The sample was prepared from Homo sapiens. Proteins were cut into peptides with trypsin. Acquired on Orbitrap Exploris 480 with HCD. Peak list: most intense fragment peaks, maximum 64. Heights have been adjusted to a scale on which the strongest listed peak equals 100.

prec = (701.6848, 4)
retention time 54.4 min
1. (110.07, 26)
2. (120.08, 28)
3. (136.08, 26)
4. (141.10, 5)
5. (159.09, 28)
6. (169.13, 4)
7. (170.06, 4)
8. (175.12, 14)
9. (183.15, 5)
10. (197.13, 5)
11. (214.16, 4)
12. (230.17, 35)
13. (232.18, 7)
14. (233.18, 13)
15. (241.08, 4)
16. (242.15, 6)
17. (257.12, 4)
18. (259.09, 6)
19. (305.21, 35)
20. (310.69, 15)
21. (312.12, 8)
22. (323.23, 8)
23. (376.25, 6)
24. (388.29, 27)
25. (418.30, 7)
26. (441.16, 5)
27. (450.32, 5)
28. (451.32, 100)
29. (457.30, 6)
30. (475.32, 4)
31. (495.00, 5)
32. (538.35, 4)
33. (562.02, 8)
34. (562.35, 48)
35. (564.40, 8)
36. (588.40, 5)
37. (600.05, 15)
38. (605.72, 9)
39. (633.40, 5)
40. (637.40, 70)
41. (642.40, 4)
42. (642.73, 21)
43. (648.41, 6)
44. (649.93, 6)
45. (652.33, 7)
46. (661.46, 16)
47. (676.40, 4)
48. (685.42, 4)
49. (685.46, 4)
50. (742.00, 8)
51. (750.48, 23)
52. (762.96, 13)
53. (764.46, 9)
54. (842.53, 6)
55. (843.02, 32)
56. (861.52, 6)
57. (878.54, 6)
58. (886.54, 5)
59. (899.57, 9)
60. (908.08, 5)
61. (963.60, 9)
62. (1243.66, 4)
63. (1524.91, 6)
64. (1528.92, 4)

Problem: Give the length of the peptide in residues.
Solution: Residues: 13.

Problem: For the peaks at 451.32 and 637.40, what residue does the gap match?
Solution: Between the peaks lies a gap of 186.08, matching tryptophan (W), for which the residue mass is 186.08.

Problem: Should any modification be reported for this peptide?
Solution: Yes, it has a TMTpro tag on the N-terminus, a TMTpro tag on K1, a TMTpro tag on K2 and a TMTpro tag on K13.

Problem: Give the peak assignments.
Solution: 451.32 [y1], 637.40 [y2], 750.48 [y3], 878.54 [y4], 649.93 [b3^2], 685.46 [b4^2], 457.30 [b4^3], 742.00 [b5^2], 495.00 [b5^3], 843.02 [b7^2], 562.35 [b7^3], 899.57 [b8^2], 600.05 [b8^3], 963.60 [b9^2], 642.73 [b9^3], 685.42 [b10^3], 310.69 [y2-17^2], 861.52 [y4-17], 214.16 [int(LQ-28)], 242.15 [int(LQ)], 257.12 [int(QQ)], 159.09 [immonium W], 305.21 [tag ion]

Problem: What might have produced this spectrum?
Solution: {"[TMTpro]-K[TMTpro]K[TMTpro]EAISDLQQLWK[TMTpro]": 0.99}

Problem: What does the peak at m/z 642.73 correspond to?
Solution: m/z 642.73 is b9^3: the first 9 residues (KKEAISDLQ), charge 3+.

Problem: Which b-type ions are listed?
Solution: b3, b4, b5, b7, b8, b9 and b10.

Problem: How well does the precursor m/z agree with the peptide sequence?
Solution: Expected m/z 701.6851; deviation -0.5 ppm.

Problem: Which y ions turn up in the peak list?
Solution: y1, y2, y3 and y4.